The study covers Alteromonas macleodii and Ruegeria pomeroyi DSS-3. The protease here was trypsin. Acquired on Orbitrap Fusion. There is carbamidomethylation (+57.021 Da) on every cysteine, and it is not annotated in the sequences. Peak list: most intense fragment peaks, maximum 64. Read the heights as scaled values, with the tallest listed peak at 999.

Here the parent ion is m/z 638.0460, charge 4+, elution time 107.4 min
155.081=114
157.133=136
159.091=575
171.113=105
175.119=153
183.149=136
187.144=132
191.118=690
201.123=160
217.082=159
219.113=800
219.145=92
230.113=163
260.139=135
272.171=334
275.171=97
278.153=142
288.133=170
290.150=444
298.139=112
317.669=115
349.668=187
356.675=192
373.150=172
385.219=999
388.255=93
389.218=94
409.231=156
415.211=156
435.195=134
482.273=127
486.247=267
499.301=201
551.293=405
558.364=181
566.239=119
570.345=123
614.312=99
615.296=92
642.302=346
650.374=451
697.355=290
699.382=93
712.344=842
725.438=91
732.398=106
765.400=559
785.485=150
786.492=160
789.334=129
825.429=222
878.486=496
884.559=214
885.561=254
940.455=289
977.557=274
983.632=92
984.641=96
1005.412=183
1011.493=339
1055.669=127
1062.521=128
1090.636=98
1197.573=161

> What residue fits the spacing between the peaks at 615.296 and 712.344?
Between the peaks lies a gap of 97.048, matching proline (P), for which the residue mass is 97.053.

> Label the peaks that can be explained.
ion	m/z
y2	278.153
y3	415.211
y4	486.247
y5	615.296
y6	712.344
y6 2+	356.675
y7	825.429
y8	940.455
y9	1011.493
y10	1197.573
b3	385.219
b4	482.273
b5	642.302
b6	789.334
b8	1005.412
a5	614.312
int. PEA	298.139
int. WAD	373.150
int. PEAH	435.195
int. PEAHM	566.239
W immonium	159.091

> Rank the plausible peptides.
RLDPCM[Oxidation]SEVFTWADLPEAHMK (confident, 99%)
Looks chimeric with: FATQSGPMLVIDGALHPR, 3+, precursor 637.34. Ions: y1 175.119, b2 219.113, y2 272.171, y3 409.231, y6 650.374, y7 765.400, y8 878.486, y9 977.557, y10 1090.636